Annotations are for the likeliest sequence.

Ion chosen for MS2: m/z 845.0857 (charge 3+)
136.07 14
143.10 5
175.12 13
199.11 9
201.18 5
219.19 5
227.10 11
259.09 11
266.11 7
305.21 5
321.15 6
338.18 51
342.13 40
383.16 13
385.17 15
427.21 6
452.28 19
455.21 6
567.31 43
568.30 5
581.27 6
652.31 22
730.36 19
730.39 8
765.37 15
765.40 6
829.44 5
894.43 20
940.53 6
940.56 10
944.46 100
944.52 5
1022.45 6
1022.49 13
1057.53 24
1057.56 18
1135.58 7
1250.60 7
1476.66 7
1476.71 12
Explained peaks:
ion	m/z
y_1+ +R	175.12
y_2+ +Y	338.18
y_4+ +QD	581.27
y_5+ +A	652.31
y_6+ +L	765.40
y_7+ +E	894.43
y_8+ +Q	1022.49
y_9+ +L	1135.58
y_9++	568.30
y_10+ +D	1250.60
y_12+ +PE	1476.71
b_1+ +[+304.2054]-F	452.28
b_2+ +D	567.31
b_3+ +Y	730.36
b_4+ +V	829.44
b_5+ +D	944.46
b_6+ +I	1057.56
y_2-NH3+	321.15
internal PE-CO	199.11
internal PE	227.10
internal PED	342.13
internal DIPE	455.21
immonium Y	136.07
Match: [+304.2054]-FDYVDIPEDLQELAQDYR, probability 0.99
Calculated monoisotopic mass: 2532.2327 Da; Observed mass: 2532.235 Da; Residues whose order the peaks leave open: P7-E8, Q15-D16

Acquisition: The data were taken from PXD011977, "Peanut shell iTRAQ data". Organism: Arachis hypogaea. The protease used was trypsin. Data were collected on TripleTOF 5600.